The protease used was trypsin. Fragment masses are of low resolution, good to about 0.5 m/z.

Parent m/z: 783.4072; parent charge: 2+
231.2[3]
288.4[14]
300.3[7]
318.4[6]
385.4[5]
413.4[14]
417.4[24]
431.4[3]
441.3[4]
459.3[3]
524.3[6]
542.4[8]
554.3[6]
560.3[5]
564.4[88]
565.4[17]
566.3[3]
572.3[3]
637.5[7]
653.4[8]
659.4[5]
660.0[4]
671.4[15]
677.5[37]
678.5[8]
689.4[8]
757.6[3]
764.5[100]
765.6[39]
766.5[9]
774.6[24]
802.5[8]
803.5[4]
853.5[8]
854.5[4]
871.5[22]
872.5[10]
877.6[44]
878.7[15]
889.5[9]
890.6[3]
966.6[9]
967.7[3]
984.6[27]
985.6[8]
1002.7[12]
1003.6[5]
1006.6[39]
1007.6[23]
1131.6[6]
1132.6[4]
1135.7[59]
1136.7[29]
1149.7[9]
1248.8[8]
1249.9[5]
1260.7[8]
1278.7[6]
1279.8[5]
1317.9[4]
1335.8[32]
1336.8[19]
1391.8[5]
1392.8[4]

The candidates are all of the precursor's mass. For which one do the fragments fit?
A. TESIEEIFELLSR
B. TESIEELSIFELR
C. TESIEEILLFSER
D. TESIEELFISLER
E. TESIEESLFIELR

Final answer: B, TESIEELSIFELR. b and y ions that find a matching peak: 13 for A, 21 for B, 13 for C, 15 for D and 17 for E.

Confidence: 99%
Matched peaks:
y2 288.4
y3 417.4
y4 564.4
y5 677.5
y6 764.5
y7 877.6
y8 1006.6
y9 1135.7
y10 1248.8
y11 1335.8
b2 231.2
b3 318.4
b4 431.4
b5 560.3
b6 689.4
b7 802.5
b8 889.5
b9 1002.7
b10 1149.7
b11 1278.7
b12 1391.8
y11-H2O 1317.9
b3-H2O 300.3
b4-H2O 413.4
b5-H2O 542.4
b6-H2O 671.4
b8-H2O 871.5
b9-H2O 984.6
b10-H2O 1131.6
b11-H2O 1260.7
p-H2O^2 774.6
y4 isotope 565.4
y5 isotope 678.5
y6 isotope 765.6
b7 isotope 803.5
b8-H2O isotope 872.5
y7 isotope 878.7
b8 isotope 890.6
b9-H2O isotope 985.6
b9 isotope 1003.6
y8 isotope 1007.6
b10-H2O isotope 1132.6
y9 isotope 1136.7
y10 isotope 1249.9
b11 isotope 1279.8
y11 isotope 1336.8
b12 isotope 1392.8